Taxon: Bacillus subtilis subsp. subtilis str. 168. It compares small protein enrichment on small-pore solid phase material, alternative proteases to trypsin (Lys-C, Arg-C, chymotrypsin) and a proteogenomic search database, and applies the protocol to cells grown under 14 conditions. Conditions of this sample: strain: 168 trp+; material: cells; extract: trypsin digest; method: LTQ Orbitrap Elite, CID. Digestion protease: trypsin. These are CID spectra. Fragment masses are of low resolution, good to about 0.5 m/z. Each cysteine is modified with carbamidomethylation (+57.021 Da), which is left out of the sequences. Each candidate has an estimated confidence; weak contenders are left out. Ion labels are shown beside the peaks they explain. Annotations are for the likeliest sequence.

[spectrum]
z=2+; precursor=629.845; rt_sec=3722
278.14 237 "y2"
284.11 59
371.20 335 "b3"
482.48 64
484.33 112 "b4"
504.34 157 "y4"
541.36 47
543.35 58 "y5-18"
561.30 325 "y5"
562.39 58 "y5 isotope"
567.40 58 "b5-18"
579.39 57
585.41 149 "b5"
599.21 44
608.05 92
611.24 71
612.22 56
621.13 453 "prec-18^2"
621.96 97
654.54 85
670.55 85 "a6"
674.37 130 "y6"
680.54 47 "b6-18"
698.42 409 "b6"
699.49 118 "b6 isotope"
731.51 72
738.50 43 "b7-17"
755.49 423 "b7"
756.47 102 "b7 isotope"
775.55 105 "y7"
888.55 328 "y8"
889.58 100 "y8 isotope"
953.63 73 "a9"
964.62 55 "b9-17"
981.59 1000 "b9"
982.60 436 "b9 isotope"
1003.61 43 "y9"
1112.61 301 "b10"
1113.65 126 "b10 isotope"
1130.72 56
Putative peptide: RVDITLGPEMK
Posterior probability: 99%
Other contenders: nothing close
Modified residues: none
Monoisotopic mass: 1257.6751 Da
Source protein: Carbamoyl phosphate synthase pyrimidine-specific large chain (pyrAB, P25994)
Protein's organism: Bacillus subtilis
Precursor neutral mass: 1257.675 Da
Order taken from the database: R1-V2, P8-E9